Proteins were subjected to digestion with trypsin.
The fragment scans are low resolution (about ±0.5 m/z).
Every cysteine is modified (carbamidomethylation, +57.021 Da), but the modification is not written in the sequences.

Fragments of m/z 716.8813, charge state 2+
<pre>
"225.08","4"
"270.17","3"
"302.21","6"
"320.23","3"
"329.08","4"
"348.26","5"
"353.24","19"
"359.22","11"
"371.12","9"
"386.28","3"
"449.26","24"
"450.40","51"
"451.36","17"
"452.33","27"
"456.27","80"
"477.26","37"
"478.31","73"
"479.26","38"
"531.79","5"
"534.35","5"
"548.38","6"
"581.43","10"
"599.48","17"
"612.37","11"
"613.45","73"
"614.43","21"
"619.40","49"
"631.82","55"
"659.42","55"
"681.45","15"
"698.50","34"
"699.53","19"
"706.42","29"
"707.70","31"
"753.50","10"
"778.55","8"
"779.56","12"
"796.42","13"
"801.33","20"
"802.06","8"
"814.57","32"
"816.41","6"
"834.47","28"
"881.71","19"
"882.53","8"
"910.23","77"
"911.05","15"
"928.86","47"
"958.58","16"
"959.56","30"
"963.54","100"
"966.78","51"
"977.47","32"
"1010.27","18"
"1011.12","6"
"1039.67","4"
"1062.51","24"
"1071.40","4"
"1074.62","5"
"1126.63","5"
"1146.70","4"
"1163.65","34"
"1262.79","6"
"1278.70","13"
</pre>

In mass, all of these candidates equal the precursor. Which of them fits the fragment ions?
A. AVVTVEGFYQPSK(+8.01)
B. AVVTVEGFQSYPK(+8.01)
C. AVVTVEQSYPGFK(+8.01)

C (AVVTVEQSYPGFK(+8.01)). Matched b and y ion counts: 13 for A, 12 for B and 21 for C.

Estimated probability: 99%
Peak labels: 302.21 y2; 359.22 y3; 456.27 y4; 619.40 y5; 706.42 y6; 834.47 y7; 963.54 y8; 1062.51 y9; 531.79 y9++; 1163.65 y10; 1262.79 y11; 631.82 y11++; 681.45 y12++; 270.17 b3; 599.48 b6; 814.57 b8; 977.47 b9; 1074.62 b10; 1278.70 b12; 816.41 y7-H2O; 1146.70 y10-NH3; 353.24 b4-H2O; 452.33 b5-H2O; 581.43 b6-H2O; 796.42 b8-H2O; 959.56 b9-H2O; 707.70 prec-H2O++